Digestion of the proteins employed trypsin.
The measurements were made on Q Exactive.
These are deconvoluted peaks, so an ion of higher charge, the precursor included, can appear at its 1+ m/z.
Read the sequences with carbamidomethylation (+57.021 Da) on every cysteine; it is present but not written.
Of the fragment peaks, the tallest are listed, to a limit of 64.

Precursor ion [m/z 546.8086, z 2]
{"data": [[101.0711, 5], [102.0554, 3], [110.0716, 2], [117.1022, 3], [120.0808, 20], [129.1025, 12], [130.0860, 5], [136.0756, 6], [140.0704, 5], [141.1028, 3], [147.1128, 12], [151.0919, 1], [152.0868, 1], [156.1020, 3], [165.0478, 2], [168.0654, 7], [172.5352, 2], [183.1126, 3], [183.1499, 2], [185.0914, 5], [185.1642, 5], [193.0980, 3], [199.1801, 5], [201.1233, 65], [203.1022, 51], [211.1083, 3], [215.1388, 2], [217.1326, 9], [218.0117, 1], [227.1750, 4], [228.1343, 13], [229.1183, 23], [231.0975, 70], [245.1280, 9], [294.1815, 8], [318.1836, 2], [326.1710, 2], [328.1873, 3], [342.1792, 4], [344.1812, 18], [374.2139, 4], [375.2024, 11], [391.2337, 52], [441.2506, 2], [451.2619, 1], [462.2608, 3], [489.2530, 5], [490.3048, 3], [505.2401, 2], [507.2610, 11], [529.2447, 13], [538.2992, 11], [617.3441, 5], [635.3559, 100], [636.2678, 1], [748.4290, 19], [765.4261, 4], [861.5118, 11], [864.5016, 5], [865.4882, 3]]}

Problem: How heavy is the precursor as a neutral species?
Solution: 1091.603 Da [(m/z − 1.00728) × 2].

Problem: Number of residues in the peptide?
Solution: Length: 9 residues.

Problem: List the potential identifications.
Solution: DIVQFVPFK
Probability: 95%

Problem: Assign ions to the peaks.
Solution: y1 = 147.1128 | y2 = 294.1815 | y3 = 391.2337 | y4 = 490.3048 | y6 = 765.4261 | y7 = 864.5016 | b2 = 229.1183 | b3 = 328.1873 | y1-H2O = 129.1025 | y1-NH3 = 130.0860 | b2-H2O = 211.1083 | a2 = 201.1233 | precursor-NH3 2+ = 538.2992 | int VQF = 375.2024 | Q immonium = 101.0711 | F immonium = 120.0808

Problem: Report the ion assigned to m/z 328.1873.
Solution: That peak, m/z 328.1873, is b3: the first 3 residues (DIV), charge 1+.

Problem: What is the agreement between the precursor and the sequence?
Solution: Error in ppm: +1.0 (calculated m/z 546.8080).

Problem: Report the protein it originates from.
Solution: Copine-3 (cpne1, A0A8M2BH47), residues 490 to 498.